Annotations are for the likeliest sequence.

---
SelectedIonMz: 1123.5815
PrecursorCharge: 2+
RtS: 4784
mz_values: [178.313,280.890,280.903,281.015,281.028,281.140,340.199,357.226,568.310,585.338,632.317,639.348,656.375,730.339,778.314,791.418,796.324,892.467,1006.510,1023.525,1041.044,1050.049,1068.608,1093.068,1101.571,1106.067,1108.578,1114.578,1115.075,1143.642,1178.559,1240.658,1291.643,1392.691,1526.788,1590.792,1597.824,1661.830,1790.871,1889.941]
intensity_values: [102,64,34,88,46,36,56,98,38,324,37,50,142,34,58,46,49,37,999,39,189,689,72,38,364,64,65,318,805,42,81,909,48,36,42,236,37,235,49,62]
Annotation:
791.418	y7
892.467	y8
1006.510	y9
1178.559	y11
1291.643	y12
1392.691	y13
1590.792	y15
1661.830	y16
1790.871	y17
1889.941	y18
1023.525	y19²⁺
357.226	b3
585.338	b5
656.375	b6
1068.608	b10
1240.658	b12
1526.788	b15
1597.824	b16
1041.044	b20²⁺
632.317	y5-NH3
340.199	b3-NH3
568.310	b5-NH3
639.348	b6-NH3
1114.578	p-H2O²⁺
1115.075	p-NH3²⁺
Proposed peptide: SLRVEAPTTLGDNTAANNVRF
Certainty: very strong, 99%
Elemental formula: C95H156N30O33; Monoisotopic mass: 2245.1451 Da; Precursor error: +1.5 ppm; Share of listed intensity explained: 74%; Bonds covered: 14 of 20; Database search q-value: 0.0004; From protein: Vitelline membrane outer layer protein 1 homolog (VMO1, Q7Z5L0); Taxon: Homo sapiens; Precursor neutral mass: 2245.148 Da; Stretches of unproven order: S1-L2, P7-T8, G11-D12, N17-R20

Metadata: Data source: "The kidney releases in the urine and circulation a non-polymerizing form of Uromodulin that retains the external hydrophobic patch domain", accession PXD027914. Species: Homo sapiens. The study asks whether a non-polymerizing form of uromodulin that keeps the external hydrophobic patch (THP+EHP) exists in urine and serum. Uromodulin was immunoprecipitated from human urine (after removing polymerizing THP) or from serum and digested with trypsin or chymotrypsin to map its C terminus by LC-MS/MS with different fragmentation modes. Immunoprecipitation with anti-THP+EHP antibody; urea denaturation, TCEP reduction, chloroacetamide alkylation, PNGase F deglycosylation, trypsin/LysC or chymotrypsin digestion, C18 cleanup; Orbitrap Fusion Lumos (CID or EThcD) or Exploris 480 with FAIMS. Recorded for this sample: method: Orbitrap Fusion Lumos, chymotrypsin digest, EThcD. Protease for the digest: chymotrypsin. Dissociation method: HCD.